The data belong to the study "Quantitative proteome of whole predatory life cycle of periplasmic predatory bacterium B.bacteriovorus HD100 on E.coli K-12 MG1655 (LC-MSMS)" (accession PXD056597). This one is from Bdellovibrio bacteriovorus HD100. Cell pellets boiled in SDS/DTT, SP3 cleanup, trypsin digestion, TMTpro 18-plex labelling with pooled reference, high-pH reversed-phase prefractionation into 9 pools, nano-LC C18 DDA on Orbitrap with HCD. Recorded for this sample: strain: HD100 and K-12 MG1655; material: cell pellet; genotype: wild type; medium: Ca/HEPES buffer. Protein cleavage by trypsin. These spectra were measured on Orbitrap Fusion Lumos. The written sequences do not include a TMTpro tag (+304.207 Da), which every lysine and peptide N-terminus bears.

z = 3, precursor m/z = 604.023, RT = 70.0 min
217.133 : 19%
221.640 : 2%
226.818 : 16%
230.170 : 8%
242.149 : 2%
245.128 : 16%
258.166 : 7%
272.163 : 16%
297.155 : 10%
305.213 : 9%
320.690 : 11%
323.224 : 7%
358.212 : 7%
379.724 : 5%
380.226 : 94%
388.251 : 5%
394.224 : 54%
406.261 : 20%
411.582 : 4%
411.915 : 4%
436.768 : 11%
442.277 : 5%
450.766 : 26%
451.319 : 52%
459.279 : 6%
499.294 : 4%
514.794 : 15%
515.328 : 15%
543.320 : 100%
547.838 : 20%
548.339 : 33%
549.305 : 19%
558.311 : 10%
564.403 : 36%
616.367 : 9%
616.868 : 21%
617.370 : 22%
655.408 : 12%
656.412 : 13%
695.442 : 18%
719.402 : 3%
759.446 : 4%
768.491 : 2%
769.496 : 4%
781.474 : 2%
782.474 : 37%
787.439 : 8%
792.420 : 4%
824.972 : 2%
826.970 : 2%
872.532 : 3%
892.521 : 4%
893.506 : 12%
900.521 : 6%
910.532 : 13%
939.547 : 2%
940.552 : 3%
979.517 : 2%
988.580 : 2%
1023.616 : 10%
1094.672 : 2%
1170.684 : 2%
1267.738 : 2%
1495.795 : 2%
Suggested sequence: THPFLQSMLK
Reliability: secure, 99%
Other candidates: nothing close
Modifications: only the fixed ones
Elemental formula: C71[13C]14H138N16[15N]4O20S
Monoisotopic mass: 1809.0468 Da
Explained intensity: 61%
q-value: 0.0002
Source protein: Electron transfer flavoprotein-ubiquinone oxidoreductase (etf-QO, Q6MPB3)
Residues: 302-311
Measured neutral mass: 1809.047 Da
Fragment annotation: y1 (451.319); y2 (564.403); y3 (695.442); y4 (782.474); y5 (910.532); y6 (1023.616); y7 (1170.684); y8 (1267.738); b1 (406.261); b2 (543.320); b2++ (272.163); b3++ (320.690); b4 (787.439); b4++ (394.224); b5 (900.521); b5++ (450.766); b6++ (514.794); b7++ (558.311); y5-H2O (892.521); y5-NH3 (893.506); b7-H2O++ (549.305); a2 (515.328); a4 (759.446); a5 (872.532); PF-CO internal (217.133); LQ internal (242.149); PF internal (245.128); PFL internal (358.212); intact tag (305.213)